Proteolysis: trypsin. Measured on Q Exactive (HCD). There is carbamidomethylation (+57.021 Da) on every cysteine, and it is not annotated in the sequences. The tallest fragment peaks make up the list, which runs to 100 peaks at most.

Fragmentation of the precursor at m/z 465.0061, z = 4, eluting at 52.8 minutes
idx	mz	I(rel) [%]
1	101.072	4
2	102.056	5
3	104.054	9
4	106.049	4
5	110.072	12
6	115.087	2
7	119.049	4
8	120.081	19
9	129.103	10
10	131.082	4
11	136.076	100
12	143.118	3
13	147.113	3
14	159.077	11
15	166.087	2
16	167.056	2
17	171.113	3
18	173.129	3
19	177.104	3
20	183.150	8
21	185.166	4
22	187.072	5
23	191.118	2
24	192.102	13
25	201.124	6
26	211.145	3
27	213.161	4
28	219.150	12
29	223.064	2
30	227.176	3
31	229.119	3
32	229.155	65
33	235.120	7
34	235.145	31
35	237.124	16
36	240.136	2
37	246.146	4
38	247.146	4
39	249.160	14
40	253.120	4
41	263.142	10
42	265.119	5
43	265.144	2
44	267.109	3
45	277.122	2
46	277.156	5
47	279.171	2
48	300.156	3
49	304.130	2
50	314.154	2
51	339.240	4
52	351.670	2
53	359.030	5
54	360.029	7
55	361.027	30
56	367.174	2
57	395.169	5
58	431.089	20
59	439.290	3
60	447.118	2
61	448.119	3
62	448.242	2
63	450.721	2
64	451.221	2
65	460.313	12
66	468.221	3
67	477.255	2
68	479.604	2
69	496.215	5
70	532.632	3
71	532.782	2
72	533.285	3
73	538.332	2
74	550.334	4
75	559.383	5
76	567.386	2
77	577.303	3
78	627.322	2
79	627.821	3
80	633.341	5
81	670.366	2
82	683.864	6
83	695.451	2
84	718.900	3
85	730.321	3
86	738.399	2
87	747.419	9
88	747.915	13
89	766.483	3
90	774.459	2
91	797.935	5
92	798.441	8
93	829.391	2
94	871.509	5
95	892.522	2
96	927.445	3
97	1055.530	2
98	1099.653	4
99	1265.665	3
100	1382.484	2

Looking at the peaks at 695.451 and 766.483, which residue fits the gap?
Between the peaks lies a gap of 71.032, matching alanine (A), for which the residue mass is 71.037.

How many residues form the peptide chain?
Number of residues: 17.

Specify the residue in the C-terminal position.
Leucine or isoleucine (L/I)

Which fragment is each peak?
y2	229.155
y4	439.290
y5	567.386
y6	695.451
y7	766.483
y10	1099.653
y10^2	550.334
y13^2	718.900
y13^3	479.604
y14^2	747.419
y15^2	797.935
b2	263.142
y2-18	211.145
y14-18^2	738.399
a2	235.145
internal-KPL	339.240
internal-GAEH	395.169
internal-PHVAQ	533.285
Imm-Q	101.072
Imm-E	102.056
Imm-H	110.072
Imm-Y	136.076
y14^2 13C	747.915
y15^2 13C	798.441

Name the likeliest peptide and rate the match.
VYTGAEHPHVAQKPLPL, 99%

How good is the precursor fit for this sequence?
The calculated m/z comes out at 465.0059, for an error of +0.4 ppm.

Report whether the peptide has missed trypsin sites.
No, none.

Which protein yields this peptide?
Ribosomal protein L13 (AXG93_2834s1080, A0A176WFI2), residues 207 to 223; it is shared, with other genes numbering 1.